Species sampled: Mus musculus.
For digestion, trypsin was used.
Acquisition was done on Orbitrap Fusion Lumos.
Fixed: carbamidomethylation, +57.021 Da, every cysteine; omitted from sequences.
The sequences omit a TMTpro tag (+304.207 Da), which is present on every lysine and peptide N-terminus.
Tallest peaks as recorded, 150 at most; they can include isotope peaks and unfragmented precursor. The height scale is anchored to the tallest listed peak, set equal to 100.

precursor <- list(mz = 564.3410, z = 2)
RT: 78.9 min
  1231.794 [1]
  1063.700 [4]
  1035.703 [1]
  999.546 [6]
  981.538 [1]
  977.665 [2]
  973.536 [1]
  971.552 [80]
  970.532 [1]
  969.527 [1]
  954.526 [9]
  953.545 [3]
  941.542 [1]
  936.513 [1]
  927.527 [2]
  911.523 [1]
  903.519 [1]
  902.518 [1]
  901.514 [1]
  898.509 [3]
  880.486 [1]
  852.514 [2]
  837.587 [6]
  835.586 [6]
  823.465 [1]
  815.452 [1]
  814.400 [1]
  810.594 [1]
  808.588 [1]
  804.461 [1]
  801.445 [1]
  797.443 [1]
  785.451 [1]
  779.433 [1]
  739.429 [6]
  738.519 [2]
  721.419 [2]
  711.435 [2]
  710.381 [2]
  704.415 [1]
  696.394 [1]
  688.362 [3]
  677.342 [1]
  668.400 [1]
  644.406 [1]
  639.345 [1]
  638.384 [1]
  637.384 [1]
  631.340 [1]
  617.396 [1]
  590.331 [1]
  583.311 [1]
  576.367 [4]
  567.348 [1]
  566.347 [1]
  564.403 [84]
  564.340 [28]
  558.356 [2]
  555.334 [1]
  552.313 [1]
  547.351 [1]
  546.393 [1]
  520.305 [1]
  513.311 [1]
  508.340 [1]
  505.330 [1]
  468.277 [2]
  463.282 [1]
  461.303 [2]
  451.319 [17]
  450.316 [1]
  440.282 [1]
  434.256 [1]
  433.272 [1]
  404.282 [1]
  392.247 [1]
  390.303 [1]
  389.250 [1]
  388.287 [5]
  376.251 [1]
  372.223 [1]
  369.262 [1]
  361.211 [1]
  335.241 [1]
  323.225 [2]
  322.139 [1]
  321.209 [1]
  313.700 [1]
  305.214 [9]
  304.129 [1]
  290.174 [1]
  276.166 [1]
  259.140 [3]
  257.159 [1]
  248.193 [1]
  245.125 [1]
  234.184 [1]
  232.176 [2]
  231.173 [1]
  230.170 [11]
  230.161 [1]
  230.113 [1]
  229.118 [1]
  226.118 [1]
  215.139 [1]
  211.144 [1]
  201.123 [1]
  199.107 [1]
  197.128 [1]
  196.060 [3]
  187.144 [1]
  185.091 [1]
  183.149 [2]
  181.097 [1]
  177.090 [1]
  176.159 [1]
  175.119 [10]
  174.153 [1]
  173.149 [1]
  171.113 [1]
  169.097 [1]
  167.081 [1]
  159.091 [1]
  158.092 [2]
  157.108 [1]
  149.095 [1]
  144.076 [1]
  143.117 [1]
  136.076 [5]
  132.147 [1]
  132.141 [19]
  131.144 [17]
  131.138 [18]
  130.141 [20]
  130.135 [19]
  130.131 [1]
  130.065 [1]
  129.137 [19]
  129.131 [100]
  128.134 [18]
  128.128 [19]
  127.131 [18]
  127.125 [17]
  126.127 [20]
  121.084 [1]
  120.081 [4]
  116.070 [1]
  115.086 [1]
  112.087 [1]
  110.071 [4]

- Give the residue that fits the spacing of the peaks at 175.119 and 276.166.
  Between the peaks lies a gap of 101.047, matching threonine (T), for which the residue mass is 101.048.

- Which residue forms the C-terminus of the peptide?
  Arginine, symbol R.

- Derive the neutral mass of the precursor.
  Using (m/z − 1.00728) × 2, the mass is 1126.667 Da.

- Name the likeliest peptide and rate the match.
  1. LASYLTR, 0.99

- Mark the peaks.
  [(112.087, "immonium R-NH3"), (126.127, "reporter"), (127.125, "reporter"), (127.131, "reporter"), (128.128, "reporter"), (128.134, "reporter"), (129.131, "reporter"), (129.137, "reporter"), (130.131, "reporter"), (130.135, "reporter"), (130.141, "reporter"), (131.138, "reporter"), (131.144, "reporter"), (132.141, "reporter"), (132.147, "reporter"), (136.076, "immonium Y"), (157.108, "y1-H2O"), (158.092, "y1-NH3"), (175.119, "y1"), (259.140, "y2-NH3"), (276.166, "y2"), (305.214, "cleaved tag"), (372.223, "y3-NH3"), (389.250, "y3"), (390.303, "a1"), (552.313, "y4"), (555.334, "precursor-H2O++"), (558.356, "b3-H2O"), (564.340, "precursor++"), (576.367, "b3"), (639.345, "y5"), (710.381, "y6"), (711.435, "a4"), (721.419, "b4-H2O"), (739.429, "b4"), (852.514, "b5")]

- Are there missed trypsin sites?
  No missed cleavages.

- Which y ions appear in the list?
  y1, y2, y3, y4, y5 and y6.

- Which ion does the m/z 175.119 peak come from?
  m/z: 175.119 | Ion: y1 | Description: the last residue (R), charge 1+

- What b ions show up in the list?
  b3, b4 and b5.